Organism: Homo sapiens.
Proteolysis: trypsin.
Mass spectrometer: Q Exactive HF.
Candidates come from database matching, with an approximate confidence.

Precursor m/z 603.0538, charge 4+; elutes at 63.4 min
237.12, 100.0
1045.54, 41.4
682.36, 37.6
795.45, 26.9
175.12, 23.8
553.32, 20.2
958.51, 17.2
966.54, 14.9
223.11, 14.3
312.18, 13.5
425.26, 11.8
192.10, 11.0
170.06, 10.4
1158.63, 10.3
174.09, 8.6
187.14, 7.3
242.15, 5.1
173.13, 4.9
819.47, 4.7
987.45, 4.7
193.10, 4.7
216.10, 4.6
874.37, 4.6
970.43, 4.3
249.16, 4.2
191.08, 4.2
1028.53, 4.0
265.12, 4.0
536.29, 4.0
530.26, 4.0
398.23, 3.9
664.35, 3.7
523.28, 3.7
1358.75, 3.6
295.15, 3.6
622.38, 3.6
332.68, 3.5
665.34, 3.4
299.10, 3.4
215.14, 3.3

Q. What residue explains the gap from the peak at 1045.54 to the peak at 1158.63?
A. Observed 113.09, residue mass 113.08, matched to leucine or isoleucine (L/I).

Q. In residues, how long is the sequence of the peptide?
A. Length: 19 residues.

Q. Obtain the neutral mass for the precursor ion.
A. 2408.186 Da, where the mass equals 4 times (m/z − 1.00728).

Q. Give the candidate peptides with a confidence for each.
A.
#1 TYWEDNKNSLISYLEQIHR [0.99]

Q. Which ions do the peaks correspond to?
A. y1 (175.12), a2 (237.12), int. QI (242.15), b2 (265.12), y2-NH3 (295.15), y2 (312.18), y5-H2O++ (332.68), y6++ (398.23), y3 (425.26), y8++ (523.28), y4-NH3 (536.29), y4 (553.32), y5-H2O (664.35), y5-NH3 (665.34), y5 (682.36), y6 (795.45), y7 (958.51), y8 (1045.54), y9 (1158.63), y11 (1358.75)

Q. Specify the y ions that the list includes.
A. y1, y2, y3, y4, y5, y6, y7, y8, y9 and y11.